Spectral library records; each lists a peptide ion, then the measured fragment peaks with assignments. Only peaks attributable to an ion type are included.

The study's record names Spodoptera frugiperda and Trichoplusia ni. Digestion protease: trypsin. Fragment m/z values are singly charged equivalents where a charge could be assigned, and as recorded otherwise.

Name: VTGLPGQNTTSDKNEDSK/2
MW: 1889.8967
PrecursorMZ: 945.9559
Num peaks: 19
183.113 5 b2-18
201.123 5 b2
234.147 10 y2
240.134 29 b3-18
258.146 11 b3
272.161 2 internal TGL
283.142 2 internal PGQ
574.244 1 y5-18
592.260 3 y5
720.357 7 y6
922.406 5 y8
1006.431 2 y9-17
1023.455 5 y9
1124.505 10 y10
1238.541 8 y11
1423.642 5 y13
1502.675 3 y14-18
1520.683 100 y14
1890.916 10 p
Probability correct: 99%

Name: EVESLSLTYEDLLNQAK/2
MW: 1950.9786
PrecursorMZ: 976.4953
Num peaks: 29
129.102 5 y1-18
136.076 4 imm(Y)
147.113 4 y1
199.072 19 internal ES-18
201.123 41 a2
211.108 26 b2-18
217.082 15 internal ES
218.150 5 y2
229.119 22 b2
340.152 9 b3-18
346.209 5 y3
358.161 18 b3
427.181 34 b4-18
443.225 7 y4-17
445.194 7 b4
460.252 40 y4
509.191 5 internal TYED
540.270 9 b5-18
573.334 26 y5
627.301 9 b6-18
686.420 21 y6
801.447 27 y7
930.490 27 y8
1093.553 66 y9
1177.575 7 y10-17
1194.603 74 y10
1307.680 20 y11
1394.708 100 y12
1507.789 7 y13
Probability correct: 99%

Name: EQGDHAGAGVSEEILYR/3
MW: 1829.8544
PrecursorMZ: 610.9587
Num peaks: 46
129.066 5 internal AG
175.119 11 y1
189.087 9 internal SE-28
199.072 3 internal SE-18
217.082 12 internal SE
240.098 6 b2-18
241.081 3 b2-17
259.092 3 internal EE
310.115 3 internal GDH
321.156 5 y2-17
338.182 22 y2
346.125 9 internal SEE
381.152 3 internal GDHA
434.241 3 y3-17
451.267 42 y3
459.210 3 internal SEEI
549.206 12 b5-18
564.351 49 y4
567.221 4 b5
620.243 12 b6-18
638.252 5 b6
675.383 8 y5-18
677.265 25 b7-18
693.394 66 y5
695.275 4 b7
748.302 23 b8-18
766.313 6 b8
804.428 6 y6-18
805.321 68 b9-18
822.437 28 y6
891.462 11 y7-18
894.408 12 a10
904.391 23 b10-18
909.469 100 y7
922.403 17 b10
991.423 16 b11-18
1009.441 2 b11
1065.558 9 y9
1120.468 4 b12-18
1121.457 2 b12-17
1136.596 2 y10
1138.468 4 b12
1193.616 9 y11
1249.508 9 b13-18
1264.648 6 y12
1267.523 6 b13
Probability correct: 99%